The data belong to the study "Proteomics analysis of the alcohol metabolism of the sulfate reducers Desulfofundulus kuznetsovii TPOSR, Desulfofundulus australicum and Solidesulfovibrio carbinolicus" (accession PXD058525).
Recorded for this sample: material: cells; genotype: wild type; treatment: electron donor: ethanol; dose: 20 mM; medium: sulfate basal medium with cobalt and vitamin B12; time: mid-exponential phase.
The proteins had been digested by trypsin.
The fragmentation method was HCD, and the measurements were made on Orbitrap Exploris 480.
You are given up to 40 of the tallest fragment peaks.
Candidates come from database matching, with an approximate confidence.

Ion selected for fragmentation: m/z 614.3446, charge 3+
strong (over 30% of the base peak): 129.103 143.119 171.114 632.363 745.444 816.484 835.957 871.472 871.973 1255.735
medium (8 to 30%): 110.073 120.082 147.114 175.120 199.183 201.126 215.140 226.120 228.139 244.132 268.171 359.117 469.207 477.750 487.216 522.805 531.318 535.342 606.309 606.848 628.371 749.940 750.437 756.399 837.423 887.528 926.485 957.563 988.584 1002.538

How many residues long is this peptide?
Its length is 19 residues.

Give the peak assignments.
129.103 is y1-H2O; 143.119 is a2; 147.114 is y1; 171.114 is b2; 201.126 is y2-NH3; 215.140 is int LT; 228.139 is b3; 244.132 is int DK; 477.750 is b10²⁺; 531.318 is y5; 628.371 is y13²⁺; 632.363 is y6; 745.444 is y7; 749.940 is y15²⁺; 750.437 is y15²⁺ isotope; 816.484 is y8; 835.957 is y17²⁺; 871.472 is y18²⁺; 871.973 is y18²⁺ isotope; 887.528 is y9; 988.584 is y10; 1255.735 is y13

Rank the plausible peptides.
VAGDDKPGLTAAITAELAK [99%]

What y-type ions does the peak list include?
y1, y5, y6, y7, y8, y9, y10, y13, y15, y17 and y18.

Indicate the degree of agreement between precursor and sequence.
The theoretical m/z is 614.3387, which gives an error of +9.6 ppm.

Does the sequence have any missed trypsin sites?
It has none.